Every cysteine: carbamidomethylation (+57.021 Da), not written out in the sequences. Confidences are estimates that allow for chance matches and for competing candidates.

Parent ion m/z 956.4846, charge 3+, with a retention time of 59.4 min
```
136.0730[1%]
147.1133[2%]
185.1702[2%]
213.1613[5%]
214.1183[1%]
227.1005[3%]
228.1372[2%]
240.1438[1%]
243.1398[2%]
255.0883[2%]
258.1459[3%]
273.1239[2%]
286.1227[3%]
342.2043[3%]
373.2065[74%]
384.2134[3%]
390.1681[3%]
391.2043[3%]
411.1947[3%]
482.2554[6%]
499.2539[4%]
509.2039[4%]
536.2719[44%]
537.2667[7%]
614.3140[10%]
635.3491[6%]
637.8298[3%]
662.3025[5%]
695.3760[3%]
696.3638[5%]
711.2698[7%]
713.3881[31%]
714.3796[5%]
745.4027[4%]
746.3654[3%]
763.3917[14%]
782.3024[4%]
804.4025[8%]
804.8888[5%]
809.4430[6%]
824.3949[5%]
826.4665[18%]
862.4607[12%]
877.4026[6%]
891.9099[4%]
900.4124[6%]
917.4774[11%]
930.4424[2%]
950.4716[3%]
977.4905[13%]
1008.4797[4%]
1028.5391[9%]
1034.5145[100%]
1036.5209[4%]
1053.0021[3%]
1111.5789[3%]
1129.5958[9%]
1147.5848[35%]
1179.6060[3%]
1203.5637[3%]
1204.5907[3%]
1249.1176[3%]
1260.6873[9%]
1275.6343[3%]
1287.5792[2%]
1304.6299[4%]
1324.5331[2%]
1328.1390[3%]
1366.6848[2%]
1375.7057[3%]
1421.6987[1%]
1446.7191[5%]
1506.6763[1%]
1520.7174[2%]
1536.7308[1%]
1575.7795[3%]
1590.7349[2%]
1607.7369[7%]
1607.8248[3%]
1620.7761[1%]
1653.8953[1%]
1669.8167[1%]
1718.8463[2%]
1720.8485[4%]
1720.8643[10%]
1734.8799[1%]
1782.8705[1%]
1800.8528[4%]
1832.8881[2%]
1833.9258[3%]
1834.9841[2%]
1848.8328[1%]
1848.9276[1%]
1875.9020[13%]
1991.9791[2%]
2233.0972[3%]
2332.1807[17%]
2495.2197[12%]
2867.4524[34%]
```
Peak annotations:
y1 +K: 147.1133
y3 +PE: 373.2065
y4 +Y: 536.2719
y5 +V: 635.3491
y6 +Q: 763.3917
y7 +V: 862.4607
y8 +D: 977.4905
y9 +G: 1034.5145
y10 +L: 1147.5848
y11 +L: 1260.6873
y13 +DA: 1446.7191
y14 +E: 1575.7795
y24++: 1328.1390
b2 +VI: 213.1613
b3 +E: 342.2043
b6 +SAN: 614.3140
b7 +V: 713.3881
b8 +I: 826.4665
b10 +MA: 1028.5391
b11 +T: 1129.5958
b13 +YE: 1421.6987
b14 +D: 1536.7308
b15 +A: 1607.7369
b16 +L: 1720.8485
b17 +L: 1833.9258
b21: 2233.0972
b22 +V: 2332.1807
b23 +Y: 2495.2197
y2-H2O: 258.1459
y6-H2O: 745.4027
y6-NH3: 746.3654
y25-H2O++: 1375.7057
b5-H2O: 482.2554
b7-H2O: 695.3760
b7-NH3: 696.3638
b8-NH3: 809.4430
b11-H2O: 1111.5789
b12-NH3: 1275.6343
b15-NH3: 1590.7349
p-H2O+++: 950.4716
p: 2867.4524
internal NV: 214.1183
internal PE: 227.1005
internal YPE: 390.1681
imm Y: 136.0730
Possible identities:
1. VIESANVIMATYEDALLGDVQVYPEK, 0.99
Precursor mass error: +0.3 ppm; Intensity explained: 74%; Order not fixed by the main ion series: V1-I2, S4-N6, M9-A10, P24-E25

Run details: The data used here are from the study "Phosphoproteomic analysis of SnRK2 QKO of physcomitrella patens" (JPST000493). Sample conditions: organism: Physcomitrella patens. Digestion protease: trypsin. The mass spectrometer was TripleTOF 5600.